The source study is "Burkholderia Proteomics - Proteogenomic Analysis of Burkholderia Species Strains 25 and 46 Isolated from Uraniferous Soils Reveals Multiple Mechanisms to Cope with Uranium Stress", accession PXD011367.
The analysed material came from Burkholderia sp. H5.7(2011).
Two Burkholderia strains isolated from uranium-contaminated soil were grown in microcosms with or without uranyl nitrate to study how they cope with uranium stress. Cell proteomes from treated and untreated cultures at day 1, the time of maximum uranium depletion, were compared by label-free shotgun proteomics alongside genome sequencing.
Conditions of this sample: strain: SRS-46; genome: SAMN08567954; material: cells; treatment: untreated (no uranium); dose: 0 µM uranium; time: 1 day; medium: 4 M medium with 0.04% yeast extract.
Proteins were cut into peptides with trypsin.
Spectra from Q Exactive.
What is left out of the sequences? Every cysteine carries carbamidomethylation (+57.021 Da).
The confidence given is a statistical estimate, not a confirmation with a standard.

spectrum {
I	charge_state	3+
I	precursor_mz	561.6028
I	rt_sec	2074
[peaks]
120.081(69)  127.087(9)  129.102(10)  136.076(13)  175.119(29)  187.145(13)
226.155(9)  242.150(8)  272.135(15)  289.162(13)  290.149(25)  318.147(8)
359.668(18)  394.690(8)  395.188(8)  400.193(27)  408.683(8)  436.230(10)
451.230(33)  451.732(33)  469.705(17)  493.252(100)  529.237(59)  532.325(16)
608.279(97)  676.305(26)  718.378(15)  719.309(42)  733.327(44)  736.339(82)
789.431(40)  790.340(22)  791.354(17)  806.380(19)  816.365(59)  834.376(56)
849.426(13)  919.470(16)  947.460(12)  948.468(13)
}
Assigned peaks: 175.12 y1 | 289.16 y2 | 436.23 y3 | 493.25 y4 | 608.28 y5 | 736.34 y6 | 849.43 y7 | 400.19 b3 | 529.24 b4 | 676.31 b5 | 733.33 b6 | 834.38 b7 | 947.46 b8 | 272.14 y2-NH3 | 719.31 y6-NH3 | 359.67 y6-H2O 2+ | 816.37 b7-H2O | 408.68 b7-H2O 2+ | 806.38 a7 | 919.47 a8 | 242.15 int. LQ | 120.08 imm F | 948.47 b8 M+1
First choice: RQDEFGTLQDGFNR
Probability: 99%
PTMs: none; Formula: C71H107N23O25; Mass error: +3.4 ppm; Matched intensity: 74%; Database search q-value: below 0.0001; Precursor neutral mass: 1681.787 Da; Residues whose order the peaks leave open: R1-D3